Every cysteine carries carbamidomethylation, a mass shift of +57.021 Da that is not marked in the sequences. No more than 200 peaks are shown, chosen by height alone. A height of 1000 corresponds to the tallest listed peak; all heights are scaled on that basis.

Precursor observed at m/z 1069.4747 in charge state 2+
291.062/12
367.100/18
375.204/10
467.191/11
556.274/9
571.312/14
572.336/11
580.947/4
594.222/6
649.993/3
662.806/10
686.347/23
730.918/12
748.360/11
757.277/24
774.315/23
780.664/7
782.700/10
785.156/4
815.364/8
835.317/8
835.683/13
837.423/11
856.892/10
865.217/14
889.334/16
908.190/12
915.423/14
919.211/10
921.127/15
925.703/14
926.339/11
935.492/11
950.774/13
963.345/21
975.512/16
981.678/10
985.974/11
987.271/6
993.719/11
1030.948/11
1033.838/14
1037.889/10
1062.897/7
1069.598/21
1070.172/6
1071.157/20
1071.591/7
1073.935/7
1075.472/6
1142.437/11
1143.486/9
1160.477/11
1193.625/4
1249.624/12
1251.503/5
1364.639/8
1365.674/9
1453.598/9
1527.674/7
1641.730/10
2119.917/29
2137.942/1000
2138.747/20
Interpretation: FYDANYDGK(hib)EYDPVEAR, probability 0.40
Interpreted peaks:
- y3, 375.20
- y5, 571.31
- b5-NH3, 594.22
- y6, 686.35
- b6-NH3, 757.28
- b6, 774.32
- y14 2+, 856.89
- b7, 889.33
- b9-NH3, 1143.49
- b9, 1160.48
- y10, 1249.62
- y11, 1364.64
- y12, 1527.67
- y13, 1641.73
- precursor, 2137.94

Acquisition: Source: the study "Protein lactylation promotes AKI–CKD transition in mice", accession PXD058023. Sample organism: Mus musculus. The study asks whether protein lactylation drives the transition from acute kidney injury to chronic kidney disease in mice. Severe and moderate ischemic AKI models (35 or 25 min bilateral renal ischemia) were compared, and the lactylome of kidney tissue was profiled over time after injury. Experimental condition: material: kidney. The sample was digested using trypsin. The mass spectrometer was timsTOF Pro. Processing: isotope clusters collapsed and converted to charge 1; other peaks left as measured.